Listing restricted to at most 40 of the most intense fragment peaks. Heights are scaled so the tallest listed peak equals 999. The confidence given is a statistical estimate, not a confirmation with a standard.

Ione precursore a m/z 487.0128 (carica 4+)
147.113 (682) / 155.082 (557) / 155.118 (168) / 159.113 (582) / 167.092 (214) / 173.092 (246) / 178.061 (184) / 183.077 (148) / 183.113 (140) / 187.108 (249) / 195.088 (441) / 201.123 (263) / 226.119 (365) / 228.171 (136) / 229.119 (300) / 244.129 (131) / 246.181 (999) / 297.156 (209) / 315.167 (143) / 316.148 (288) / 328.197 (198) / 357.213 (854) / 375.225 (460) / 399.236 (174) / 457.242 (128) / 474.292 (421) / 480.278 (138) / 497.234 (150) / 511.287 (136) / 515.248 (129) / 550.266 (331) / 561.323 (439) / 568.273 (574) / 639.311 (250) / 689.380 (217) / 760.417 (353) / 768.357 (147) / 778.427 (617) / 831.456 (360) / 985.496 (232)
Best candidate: EAADKAAESLKAAGASVEVK 99%
Molecular formula: C82H141N23O31 | Calculated mass: 1944.0164 Da | Mass error: +2.9 ppm | Share of listed intensity explained: 71% | Backbone bonds with an ion: 10 of 19 | Precursor neutral mass: 1944.022 Da
Annotated peaks: 147.113: y1, 159.113: internal-SV-CO, 173.092: a2, 183.077: b2-H2O, 183.113: internal-SL-H2O, 187.108: internal-SV, 201.123: internal-SL, 228.171: y2-H2O, 229.119: internal-VE, 244.129: a3, 246.181: y2, 315.167: internal-ADK, 316.148: internal-SVE, 328.197: internal-KAAG, 357.213: y3-H2O, 375.225: y3, 474.292: y4, 480.278: y10^2, 497.234: b5-H2O, 515.248: b5, 561.323: y5, 568.273: b6-H2O, 639.311: b7-H2O, 689.380: y7, 760.417: y8, 768.357: b8-H2O, 831.456: y9

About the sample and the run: The sample derives from Streptomyces peucetius subsp. caesius. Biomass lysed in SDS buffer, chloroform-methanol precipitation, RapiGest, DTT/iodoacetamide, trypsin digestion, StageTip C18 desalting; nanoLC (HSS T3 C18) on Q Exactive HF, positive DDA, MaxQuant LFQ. Protein digestion was performed with trypsin. Fragmentation by HCD; spectra measured on Q Exactive HF.